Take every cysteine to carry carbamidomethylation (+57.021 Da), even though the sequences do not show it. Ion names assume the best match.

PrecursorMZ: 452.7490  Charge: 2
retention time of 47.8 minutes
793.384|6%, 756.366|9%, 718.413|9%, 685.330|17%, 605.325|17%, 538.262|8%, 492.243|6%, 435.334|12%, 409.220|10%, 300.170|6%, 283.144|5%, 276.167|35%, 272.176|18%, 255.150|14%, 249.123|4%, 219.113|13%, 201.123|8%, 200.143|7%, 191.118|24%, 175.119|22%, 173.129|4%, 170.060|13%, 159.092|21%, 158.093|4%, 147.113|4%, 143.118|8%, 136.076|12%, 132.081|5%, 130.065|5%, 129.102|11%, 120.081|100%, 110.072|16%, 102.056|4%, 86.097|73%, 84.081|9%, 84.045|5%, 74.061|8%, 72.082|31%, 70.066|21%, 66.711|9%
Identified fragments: y1 175.119, y2 276.167, y4 492.243, y5 605.325, y6 718.413, b2 300.170, y1-NH3 158.093, a2 272.176, imm. T 74.061, imm. L/I 86.097, imm. W 159.092
ID: WLITN(deam)TR
Estimated confidence: 50%
Next best: WIITN(deam)TR 50%

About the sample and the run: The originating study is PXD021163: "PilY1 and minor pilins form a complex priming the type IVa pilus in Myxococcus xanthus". Source species: Myxococcus xanthus DK 1622. Sample details: strain: DK1622 derivative. The peptides come from proteins digested with trypsin. Which instrument? Q Exactive.